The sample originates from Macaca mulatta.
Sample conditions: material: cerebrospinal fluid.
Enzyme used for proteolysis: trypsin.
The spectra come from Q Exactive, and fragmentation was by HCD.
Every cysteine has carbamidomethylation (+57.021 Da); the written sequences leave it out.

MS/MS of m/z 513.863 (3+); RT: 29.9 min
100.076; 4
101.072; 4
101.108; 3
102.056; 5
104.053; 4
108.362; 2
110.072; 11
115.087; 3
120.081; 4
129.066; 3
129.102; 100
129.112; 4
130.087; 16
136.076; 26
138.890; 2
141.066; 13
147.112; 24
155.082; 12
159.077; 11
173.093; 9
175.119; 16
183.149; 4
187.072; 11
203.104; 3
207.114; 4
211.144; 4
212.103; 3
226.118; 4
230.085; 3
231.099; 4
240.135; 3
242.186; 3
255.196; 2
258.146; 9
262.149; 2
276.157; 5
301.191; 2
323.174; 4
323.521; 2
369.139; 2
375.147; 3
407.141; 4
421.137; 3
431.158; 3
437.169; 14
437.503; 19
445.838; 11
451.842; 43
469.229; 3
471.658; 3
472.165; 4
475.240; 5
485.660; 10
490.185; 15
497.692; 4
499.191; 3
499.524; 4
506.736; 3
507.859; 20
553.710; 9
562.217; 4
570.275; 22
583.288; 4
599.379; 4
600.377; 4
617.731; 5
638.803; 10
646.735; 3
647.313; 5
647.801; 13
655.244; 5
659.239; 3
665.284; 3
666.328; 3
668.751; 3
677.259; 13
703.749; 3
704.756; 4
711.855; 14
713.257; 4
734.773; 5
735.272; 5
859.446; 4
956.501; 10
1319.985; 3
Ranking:
1. ADTEEWAEGGGHSR with a calcium ion in place of two protons (+37.947 Da); the site is not settled 90%
Neutral mass: 1538.567 Da
Peaks accounted for: 102.06 (imm E) | 110.07 (imm H) | 129.11 (imm R) | 159.08 (a2) | 175.12 (y1) | 187.07 (b2) | 262.15 (y2) | 369.14 (y7^2) | 451.84 (y12^3) | 490.19 (y13^3) | 497.69 (y9^2) | 507.86 (p-18^3) | 553.71 (y10-17^2) | 562.22 (y10^2) | 570.28 (y6) | 617.73 (y11-18^2) | 668.75 (y12-17^2) | 677.26 (y12^2) | 734.77 (y13^2) | 735.27 (y13^2+i)